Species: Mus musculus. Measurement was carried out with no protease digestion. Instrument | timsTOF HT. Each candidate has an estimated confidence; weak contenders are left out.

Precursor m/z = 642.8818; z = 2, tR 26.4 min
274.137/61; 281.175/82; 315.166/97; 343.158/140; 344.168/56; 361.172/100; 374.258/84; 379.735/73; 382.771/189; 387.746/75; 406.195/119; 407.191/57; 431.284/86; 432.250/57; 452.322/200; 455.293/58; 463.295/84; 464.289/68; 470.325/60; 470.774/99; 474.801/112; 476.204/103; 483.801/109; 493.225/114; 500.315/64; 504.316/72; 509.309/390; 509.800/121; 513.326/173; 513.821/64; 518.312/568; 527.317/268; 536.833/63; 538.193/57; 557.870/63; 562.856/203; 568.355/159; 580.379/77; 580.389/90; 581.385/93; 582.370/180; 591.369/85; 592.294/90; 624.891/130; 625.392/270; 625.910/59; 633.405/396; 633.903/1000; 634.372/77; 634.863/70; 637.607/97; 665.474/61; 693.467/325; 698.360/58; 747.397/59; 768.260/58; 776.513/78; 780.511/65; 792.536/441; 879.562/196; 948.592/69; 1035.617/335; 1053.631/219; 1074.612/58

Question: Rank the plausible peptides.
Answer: PILKQLVSSSVN
Match probability: 0.99

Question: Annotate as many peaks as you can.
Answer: y4 = 406.195 | y5 = 493.225 | y6 = 592.294 | y10 = 1074.612 | b4 = 452.322 | b5 = 580.379 | b6 = 693.467 | b7 = 792.536 | b8 = 879.562 | b9 2+ = 483.801 | b10 = 1053.631 | b10 2+ = 527.317 | y5-NH3 = 476.204 | b8-H2O 2+ = 431.284 | b9-H2O = 948.592 | b9-H2O 2+ = 474.801 | b10-H2O = 1035.617 | b10-H2O 2+ = 518.312 | a6 = 665.474 | prec-NH3 2+ = 634.372 | internal VSS = 274.137 | internal VSSS = 361.172

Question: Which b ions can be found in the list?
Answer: b4, b5, b6, b7, b8, b9 and b10.